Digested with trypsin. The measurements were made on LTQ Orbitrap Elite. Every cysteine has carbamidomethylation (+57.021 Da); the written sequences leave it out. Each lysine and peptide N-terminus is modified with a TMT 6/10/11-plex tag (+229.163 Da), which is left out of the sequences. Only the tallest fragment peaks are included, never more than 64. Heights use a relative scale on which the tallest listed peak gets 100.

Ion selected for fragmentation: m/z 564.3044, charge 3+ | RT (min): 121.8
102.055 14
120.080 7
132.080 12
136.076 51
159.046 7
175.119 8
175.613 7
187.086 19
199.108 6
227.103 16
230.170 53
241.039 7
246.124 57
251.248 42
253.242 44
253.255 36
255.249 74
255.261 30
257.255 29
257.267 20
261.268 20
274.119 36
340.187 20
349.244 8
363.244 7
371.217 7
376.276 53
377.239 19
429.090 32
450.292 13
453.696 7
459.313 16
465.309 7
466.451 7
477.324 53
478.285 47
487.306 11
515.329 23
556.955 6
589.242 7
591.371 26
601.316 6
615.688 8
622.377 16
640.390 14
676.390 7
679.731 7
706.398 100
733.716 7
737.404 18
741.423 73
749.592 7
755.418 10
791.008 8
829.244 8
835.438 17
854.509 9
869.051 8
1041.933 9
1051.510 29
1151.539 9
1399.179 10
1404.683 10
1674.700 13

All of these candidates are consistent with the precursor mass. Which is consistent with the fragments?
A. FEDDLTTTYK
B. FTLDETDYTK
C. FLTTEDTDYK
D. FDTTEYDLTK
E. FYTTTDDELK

Answer B: FTLDETDYTK.

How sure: very high
Matched peaks: b4 at 706.40 | whole tag at 230.17 | y2 at 477.32 | y1 at 376.28 | imm. Y at 136.08 | b2 at 478.29 | b7 at 1051.51 | b3 at 591.37 | b1 at 377.24 | y4-18 at 737.40 | b5 at 835.44 | y2-18 at 459.31 | y3-18 at 622.38 | y3 at 640.39 | imm. E at 102.06 | a2 at 450.29 | y4 at 755.42 | a1 at 349.24 | imm. F at 120.08